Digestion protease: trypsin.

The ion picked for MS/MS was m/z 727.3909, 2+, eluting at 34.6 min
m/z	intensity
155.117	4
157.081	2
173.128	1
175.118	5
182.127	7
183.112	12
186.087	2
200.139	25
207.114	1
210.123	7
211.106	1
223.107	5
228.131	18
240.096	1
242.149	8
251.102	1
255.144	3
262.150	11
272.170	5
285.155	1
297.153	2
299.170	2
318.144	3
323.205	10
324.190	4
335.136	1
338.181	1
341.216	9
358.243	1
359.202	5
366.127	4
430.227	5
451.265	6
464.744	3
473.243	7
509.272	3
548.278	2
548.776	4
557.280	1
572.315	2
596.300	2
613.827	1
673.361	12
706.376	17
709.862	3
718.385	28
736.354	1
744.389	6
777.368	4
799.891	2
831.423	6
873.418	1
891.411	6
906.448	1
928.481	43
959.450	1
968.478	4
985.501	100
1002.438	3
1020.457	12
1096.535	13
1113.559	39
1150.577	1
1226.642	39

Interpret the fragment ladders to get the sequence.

Precursor m/z 727.3909, charge 2+, neutral mass 1452.767 Da.

y ladder (C-terminus first), start = water + proton (19.018):
y1 175.118: +156.100 = R
y2 272.170: +97.052 = P
y3 359.202: +87.032 = S
y4 473.243: +114.041 = N
y5 572.315: +99.072 = V
y6 673.361: +101.046 = T
y7 744.389: +71.028 = A
y8 831.423: +87.034 = S
y9 928.481: +97.058 = P
y10 985.501: +57.020 = G
y11 1113.559: +128.058 = Q
y12 1226.642: +113.083 = L/I
From the end of the y ladder to the whole peptide (MH+): 227.13 = a gap that may be A + R, or L/I + N, or Q + V (this step gives no order)

b series (read from the N-terminus; start 1.007, a proton):
b2 228.131: +227.124 = a gap that may be A + R, or L/I + N, or Q + V (this step gives no order)
b3 341.216: +113.085 = L/I

Partial sequence: (227.124 Da)LQGPSATVNSPR. Mass does not tell L from I, so L stands for either.

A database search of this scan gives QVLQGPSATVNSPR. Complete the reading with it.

QV accounts for the 227.124 gap (calc. 227.127).
Its calculated mass is 1452.768 Da, and the precursor gives 1452.767.

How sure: firm
Marked peaks:
- 175.12: y1
- 186.09: QG internal
- 200.14: a2
- 210.12: b2-H2O
- 211.11: b2-NH3
- 228.13: b2
- 242.15: LQ internal
- 255.14: y2-NH3
- 272.17: y2
- 299.17: LQG internal
- 323.21: b3-H2O
- 324.19: b3-NH3
- 341.22: b3
- 359.20: y3
- 451.27: b4-H2O
- 464.74: y9^2+
- 473.24: y4
- 509.27: b5-NH3
- 548.28: y11-H2O^2+
- 557.28: y11^2+
- 572.32: y5
- 613.83: y12^2+
- 673.36: y6
- 718.39: precursor-H2O^2+
- 744.39: y7
- 831.42: y8
- 928.48: y9
- 968.48: y10-NH3
- 985.50: y10
- 1096.54: y11-NH3
- 1113.56: y11
- 1226.64: y12